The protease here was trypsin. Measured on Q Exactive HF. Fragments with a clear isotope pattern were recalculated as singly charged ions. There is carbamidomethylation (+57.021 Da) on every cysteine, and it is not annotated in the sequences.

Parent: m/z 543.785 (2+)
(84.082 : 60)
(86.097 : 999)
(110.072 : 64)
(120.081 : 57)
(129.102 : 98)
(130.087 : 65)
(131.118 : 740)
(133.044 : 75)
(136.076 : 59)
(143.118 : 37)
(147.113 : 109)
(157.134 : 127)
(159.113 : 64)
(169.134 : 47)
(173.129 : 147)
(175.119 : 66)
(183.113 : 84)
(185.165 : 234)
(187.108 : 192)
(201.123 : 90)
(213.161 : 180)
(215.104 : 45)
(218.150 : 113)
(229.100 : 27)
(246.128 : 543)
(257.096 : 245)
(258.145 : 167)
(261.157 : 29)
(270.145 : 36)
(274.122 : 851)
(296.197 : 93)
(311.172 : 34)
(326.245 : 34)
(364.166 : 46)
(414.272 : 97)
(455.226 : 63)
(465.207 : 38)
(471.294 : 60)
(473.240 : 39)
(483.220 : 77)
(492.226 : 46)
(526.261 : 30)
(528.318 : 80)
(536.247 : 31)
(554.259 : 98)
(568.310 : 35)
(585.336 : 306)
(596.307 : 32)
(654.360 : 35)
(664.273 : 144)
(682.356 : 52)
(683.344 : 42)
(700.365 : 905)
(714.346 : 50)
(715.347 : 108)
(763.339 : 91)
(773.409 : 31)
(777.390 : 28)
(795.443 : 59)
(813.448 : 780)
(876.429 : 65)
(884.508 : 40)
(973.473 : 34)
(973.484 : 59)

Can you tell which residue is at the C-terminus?
K = lysine.

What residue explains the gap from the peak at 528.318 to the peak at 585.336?
The gap is 57.018, which matches glycine (G), residue mass 57.021.

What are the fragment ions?
- 147.113: y1
- 218.150: y2
- 414.272: y4
- 471.294: y5
- 528.318: y6
- 585.336: y7
- 700.365: y8
- 813.448: y9
- 973.473: y10
- 274.122: b2
- 129.102: y1-H2O
- 130.087: y1-NH3
- 201.123: y2-NH3
- 568.310: y7-NH3
- 246.128: a2
- 311.172: GGPV internal
- 84.082: imm K-NH3
- 86.097: imm L/I
- 133.044: imm C(cam)

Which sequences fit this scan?
* LCLN(+0.98)GGGPVAK, very strong, 99%